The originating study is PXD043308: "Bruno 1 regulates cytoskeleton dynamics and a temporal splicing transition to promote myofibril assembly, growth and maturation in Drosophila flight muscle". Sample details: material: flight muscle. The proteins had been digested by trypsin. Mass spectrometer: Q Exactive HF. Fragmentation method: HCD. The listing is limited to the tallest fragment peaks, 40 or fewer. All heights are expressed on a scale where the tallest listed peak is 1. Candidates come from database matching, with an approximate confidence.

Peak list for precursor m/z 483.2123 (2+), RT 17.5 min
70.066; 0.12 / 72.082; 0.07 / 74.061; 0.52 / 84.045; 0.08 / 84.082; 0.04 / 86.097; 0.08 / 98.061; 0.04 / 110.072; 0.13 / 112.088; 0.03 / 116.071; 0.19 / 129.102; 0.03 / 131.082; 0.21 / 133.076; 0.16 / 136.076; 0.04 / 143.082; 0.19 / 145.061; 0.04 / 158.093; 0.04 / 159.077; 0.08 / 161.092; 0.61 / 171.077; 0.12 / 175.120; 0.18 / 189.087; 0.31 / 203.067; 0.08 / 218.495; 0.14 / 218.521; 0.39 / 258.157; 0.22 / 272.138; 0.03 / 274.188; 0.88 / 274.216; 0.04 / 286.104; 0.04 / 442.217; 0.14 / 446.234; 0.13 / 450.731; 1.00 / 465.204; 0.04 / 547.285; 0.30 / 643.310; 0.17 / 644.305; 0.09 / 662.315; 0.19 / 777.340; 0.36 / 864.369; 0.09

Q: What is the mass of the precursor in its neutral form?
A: 964.410 Da, where the mass equals 2 times (m/z − 1.00728).

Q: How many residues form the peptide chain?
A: It contains 9 residues.

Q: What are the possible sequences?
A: TSDDTGDVR
Confidence: firm, 99%

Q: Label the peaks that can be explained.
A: Imm-V = 72.082, a1 = 74.061, Imm-R-NH3 = 112.088, internal-TG-CO = 131.082, y1-NH3 = 158.093, internal-TG = 159.077, a2 = 161.092, b2-H2O = 171.077, y1 = 175.120, b2 = 189.087, internal-SD = 203.067, y2 = 274.188, b3-H2O = 286.104, y4 = 446.234, y5 = 547.285, y6-H2O = 644.305, y6 = 662.315, y7 = 777.340, y8 = 864.369

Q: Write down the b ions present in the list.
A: b2.